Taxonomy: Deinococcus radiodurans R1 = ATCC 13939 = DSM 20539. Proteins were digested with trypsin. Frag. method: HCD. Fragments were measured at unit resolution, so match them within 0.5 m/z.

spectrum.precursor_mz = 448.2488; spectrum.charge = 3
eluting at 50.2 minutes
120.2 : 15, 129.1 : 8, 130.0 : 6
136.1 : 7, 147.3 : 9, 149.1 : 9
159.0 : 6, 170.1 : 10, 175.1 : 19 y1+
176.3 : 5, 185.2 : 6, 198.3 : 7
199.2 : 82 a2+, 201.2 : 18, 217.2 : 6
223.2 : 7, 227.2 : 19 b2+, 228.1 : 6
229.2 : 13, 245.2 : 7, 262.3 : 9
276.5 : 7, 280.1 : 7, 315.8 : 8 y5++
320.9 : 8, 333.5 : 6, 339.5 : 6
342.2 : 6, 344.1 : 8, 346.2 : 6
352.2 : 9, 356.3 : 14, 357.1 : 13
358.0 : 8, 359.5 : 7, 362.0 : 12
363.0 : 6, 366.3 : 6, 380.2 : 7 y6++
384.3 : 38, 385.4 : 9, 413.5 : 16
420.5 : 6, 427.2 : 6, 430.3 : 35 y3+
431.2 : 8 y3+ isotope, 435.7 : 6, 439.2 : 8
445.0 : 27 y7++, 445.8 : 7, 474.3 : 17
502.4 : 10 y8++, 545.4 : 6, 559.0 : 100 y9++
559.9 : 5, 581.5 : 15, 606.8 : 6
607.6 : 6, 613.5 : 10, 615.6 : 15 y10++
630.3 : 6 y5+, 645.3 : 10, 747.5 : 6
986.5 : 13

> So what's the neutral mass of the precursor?
It comes to 1341.725 Da, via (m/z − 1.00728) × 3.

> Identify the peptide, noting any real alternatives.
LILDEEAEVRR [confident]

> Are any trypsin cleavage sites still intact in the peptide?
The number of missed sites is 1: after R10.